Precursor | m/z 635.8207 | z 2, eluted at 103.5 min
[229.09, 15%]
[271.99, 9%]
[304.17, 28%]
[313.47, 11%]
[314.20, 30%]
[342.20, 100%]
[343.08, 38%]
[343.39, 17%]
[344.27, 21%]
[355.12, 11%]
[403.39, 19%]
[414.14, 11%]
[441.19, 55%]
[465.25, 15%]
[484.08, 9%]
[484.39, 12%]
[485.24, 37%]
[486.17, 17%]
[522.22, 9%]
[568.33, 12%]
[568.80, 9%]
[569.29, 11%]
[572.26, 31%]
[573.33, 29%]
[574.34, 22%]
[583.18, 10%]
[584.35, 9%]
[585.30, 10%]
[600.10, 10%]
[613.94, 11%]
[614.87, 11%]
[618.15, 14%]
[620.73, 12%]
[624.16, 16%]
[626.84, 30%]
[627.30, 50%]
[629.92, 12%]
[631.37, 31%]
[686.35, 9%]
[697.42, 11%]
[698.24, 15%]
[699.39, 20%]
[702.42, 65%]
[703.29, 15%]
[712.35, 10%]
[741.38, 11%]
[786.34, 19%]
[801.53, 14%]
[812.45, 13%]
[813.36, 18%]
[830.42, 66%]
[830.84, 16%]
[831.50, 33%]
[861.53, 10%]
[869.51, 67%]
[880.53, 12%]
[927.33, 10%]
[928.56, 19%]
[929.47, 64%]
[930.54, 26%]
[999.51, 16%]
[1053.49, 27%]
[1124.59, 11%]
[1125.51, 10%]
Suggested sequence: [Formyl]-EALVQAFEHAK (85%); else none of these (15%)
Formula: C57H87N15O18
Matched intensity: 45%
Cleavages seen: 9 of 10
Taxon: Prymnesium parvum
Observed mass: 1269.627 Da
Assignments:
229.09	b2
314.20	a3
342.20	b3
355.12	y3
441.19	b4
465.25	y8++
484.39	y4
627.30	precursor-H2O++
631.37	y5
702.42	y6
703.29	y6 iso1
812.45	y7-H2O
813.36	y7-NH3
830.42	y7
929.47	y8
930.54	y8 iso1
1053.49	b9
1124.59	b10
1125.51	b10 iso1

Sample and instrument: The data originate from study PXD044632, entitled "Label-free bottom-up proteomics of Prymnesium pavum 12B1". The sample originates from Prymnesium parvum. Experimental condition: strain: 12B1; material: lyophilized cell pellet; extract: tryptic peptides (urea/SDS lysate). The protein sample was treated with trypsin for digestion. Which instrument and fragmentation? Orbitrap Fusion and CID. Fragment m/z values are accurate only to about 0.5.